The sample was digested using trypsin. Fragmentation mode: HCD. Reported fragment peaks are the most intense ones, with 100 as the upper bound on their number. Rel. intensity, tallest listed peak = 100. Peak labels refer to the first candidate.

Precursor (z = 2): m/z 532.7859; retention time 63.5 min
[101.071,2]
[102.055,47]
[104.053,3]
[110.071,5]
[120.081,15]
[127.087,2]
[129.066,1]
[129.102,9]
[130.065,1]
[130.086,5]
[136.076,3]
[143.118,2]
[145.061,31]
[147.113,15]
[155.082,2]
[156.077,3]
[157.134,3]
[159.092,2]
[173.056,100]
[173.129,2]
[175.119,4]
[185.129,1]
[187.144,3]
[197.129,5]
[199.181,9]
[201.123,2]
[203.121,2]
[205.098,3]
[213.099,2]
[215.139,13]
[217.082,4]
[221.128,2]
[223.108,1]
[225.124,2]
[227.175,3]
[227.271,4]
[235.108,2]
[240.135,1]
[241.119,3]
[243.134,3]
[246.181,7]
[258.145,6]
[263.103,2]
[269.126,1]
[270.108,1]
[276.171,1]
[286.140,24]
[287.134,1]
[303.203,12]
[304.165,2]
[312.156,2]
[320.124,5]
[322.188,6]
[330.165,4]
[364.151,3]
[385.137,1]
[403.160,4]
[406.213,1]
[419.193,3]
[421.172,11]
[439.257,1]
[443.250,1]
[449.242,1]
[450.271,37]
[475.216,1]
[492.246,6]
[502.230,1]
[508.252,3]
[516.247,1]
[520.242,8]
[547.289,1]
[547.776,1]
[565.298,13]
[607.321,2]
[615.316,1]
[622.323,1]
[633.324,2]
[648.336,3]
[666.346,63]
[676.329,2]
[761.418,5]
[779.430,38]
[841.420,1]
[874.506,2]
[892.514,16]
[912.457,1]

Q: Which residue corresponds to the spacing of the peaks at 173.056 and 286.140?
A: The step is 113.084; leucine or isoleucine (L/I) has residue mass 113.084 and matches it.

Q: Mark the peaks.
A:
147.11,y1 +K
246.18,y2 +V
303.20,y3 +G
450.27,y4 +F
565.30,y5 +D
666.35,y6 +T
779.43,y7 +I
892.51,y8 +L
173.06,b1 +[+43.0058]-E
286.14,b2 +L
129.10,y1-H2O
130.09,y1-NH3
547.29,y5-H2O
648.34,y6-H2O
761.42,y7-H2O
874.51,y8-H2O
145.06,a1
258.15,a2
187.14,internal-IT-CO
197.13,internal-IT-H2O
199.18,internal-LI-CO
205.10,internal-FG
215.14,internal-IT
217.08,internal-TD
227.18,internal-LI
235.11,internal-DF-CO
263.10,internal-DF
304.17,internal-FGV
312.16,internal-ITD-H2O
320.12,internal-DFG
330.17,internal-ITD
364.15,internal-TDF
419.19,internal-DFGV
421.17,internal-TDFG
443.25,internal-LITD
102.06,Imm-E
120.08,Imm-F

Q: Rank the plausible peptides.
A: [+43.0058]-ELITDFGVK - 90%

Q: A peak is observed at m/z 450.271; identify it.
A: m/z 450.271, ion y4, the last 4 residues (FGVK), charge 1+.